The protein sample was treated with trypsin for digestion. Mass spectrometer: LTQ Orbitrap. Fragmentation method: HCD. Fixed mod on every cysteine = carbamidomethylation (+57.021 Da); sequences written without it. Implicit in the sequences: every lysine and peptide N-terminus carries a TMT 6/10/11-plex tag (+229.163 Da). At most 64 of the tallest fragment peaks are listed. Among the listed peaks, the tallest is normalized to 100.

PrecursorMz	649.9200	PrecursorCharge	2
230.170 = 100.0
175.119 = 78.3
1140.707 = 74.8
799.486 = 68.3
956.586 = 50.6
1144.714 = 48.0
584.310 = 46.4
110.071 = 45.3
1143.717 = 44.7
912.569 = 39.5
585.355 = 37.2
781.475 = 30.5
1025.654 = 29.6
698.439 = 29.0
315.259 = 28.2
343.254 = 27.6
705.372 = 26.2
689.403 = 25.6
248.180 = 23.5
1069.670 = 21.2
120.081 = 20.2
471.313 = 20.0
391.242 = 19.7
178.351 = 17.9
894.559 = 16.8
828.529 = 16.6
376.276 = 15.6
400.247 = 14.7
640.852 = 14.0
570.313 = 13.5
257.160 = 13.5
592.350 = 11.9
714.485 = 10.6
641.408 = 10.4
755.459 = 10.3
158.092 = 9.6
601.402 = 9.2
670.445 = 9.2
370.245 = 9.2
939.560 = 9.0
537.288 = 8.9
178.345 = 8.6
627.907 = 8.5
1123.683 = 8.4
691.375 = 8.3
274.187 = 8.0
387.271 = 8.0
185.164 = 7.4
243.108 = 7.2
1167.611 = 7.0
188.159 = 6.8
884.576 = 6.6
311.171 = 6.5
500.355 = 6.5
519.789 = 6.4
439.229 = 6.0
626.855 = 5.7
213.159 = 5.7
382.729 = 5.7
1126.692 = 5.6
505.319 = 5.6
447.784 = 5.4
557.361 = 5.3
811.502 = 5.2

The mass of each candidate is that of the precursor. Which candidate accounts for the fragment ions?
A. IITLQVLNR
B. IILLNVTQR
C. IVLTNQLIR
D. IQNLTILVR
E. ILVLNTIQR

Answer: D
Matched ions (b and y): 3 for A, 3 for B, 3 for C, 15 for D and 3 for E.

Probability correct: 0.99
Interpreted peaks: y_1-NH3 (158.092) | y_1 (175.119) | internal-LV-CO (185.164) | internal-LV (213.159) | cleaved tag (230.170) | internal-QN (243.108) | y_2-NH3 (257.160) | y_2 (274.187) | a_1 (315.259) | b_1 (343.254) | y_3-NH3 (370.245) | y_3 (387.271) | b_2 (471.313) | y_4 (500.355) | a_3 (557.361) | b_3 (585.355) | y_5 (601.402) | precursor-NH3^2 (641.408) | a_4 (670.445) | b_4 (698.439) | y_6 (714.485) | b_5-H2O (781.475) | b_5 (799.486) | y_7-NH3 (811.502) | y_7 (828.529) | a_6 (884.576) | b_6-H2O (894.559) | b_6 (912.569) | y_8-NH3 (939.560) | y_8 (956.586) | b_7 (1025.654)